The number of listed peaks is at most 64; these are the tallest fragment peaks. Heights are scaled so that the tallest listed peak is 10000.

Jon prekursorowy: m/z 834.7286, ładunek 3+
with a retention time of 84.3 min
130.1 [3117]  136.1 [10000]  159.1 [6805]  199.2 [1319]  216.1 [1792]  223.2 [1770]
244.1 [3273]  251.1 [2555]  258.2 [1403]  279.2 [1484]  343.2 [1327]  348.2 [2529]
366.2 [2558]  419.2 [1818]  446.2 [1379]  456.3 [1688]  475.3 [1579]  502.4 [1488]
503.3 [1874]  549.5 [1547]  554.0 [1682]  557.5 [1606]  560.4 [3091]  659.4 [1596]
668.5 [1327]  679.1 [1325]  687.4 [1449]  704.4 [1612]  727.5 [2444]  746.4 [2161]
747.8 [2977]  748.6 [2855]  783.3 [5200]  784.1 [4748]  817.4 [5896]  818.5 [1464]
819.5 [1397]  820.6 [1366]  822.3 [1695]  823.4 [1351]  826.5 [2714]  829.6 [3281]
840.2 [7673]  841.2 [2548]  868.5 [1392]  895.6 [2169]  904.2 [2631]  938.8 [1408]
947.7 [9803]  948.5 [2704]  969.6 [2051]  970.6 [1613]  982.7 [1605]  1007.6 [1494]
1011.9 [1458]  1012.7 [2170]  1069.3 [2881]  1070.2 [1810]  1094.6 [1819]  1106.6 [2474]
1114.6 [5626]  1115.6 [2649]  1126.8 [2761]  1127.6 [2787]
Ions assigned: {"Imm-Y": 136.1, "y17²⁺": 947.7, "y15²⁺": 840.2, "y14²⁺": 783.3, "y15³⁺": 560.4, "y13²⁺": 747.8, "y19²⁺": 1069.3, "y20²⁺": 1126.8, "y16²⁺": 904.2, "b3": 366.2, "b2": 251.1, "b3-H2O": 348.2, "y9": 1106.6, "y6": 727.5, "y8": 969.6, "y4": 503.3, "a2": 223.2, "y9²⁺": 554.0, "y8+i": 970.6, "y12²⁺": 704.4, "b6-NH3": 679.1}
Top candidate: YSDNESQLASVMAHEISHVTQR
Match probability: 99%
Other possibilities: none found
Elemental formula: C104H164N32O38S; Theoretical neutral mass: 2501.1605 Da; Precursor mass error: +1.4 ppm; Explained intensity: 43%; Bonds covered: 12 of 21; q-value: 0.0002; Observed mass: 2501.164 Da

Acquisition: Digestion protease: trypsin. Recorded with HCD fragmentation (instrument: Orbitrap Fusion). MS2 resolution: low (0.5 m/z tolerance).